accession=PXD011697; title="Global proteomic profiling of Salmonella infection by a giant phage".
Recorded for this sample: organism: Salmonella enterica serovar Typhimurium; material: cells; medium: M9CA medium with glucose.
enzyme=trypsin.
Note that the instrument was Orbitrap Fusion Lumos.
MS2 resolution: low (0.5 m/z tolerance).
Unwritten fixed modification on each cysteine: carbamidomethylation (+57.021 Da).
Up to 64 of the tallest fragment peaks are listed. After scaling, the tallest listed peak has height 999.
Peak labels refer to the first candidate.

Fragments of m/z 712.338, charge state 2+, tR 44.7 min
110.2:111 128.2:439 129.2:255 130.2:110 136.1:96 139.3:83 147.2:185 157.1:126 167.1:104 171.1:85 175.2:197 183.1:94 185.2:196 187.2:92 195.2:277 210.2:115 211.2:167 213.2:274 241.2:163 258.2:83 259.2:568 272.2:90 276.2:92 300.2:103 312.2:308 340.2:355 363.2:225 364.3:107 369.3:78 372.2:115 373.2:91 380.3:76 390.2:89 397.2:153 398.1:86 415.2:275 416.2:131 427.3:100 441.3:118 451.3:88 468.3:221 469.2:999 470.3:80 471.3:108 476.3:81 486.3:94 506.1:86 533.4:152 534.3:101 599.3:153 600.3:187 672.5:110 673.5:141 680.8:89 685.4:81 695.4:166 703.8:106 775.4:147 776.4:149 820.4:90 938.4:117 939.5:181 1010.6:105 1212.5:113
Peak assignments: 147.2 y1, 276.2 y2, 363.2 y3, 476.3 y4, 533.4 y5, 775.4 y7, 938.4 y8, 213.2 b2, 300.2 b3, 415.2 b4, 486.3 b5, 258.2 y2-H2O, 259.2 y2-NH3, 195.2 b2-H2O, 397.2 b4-H2O, 468.3 b5-H2O, 128.2 a1, 185.2 a2, 272.2 a3, 136.1 Imm-Y
Top hit: [+42.0106]-IGSDAYNQGLSEK (moderate, 80%)
Measured neutral mass: 1422.661 Da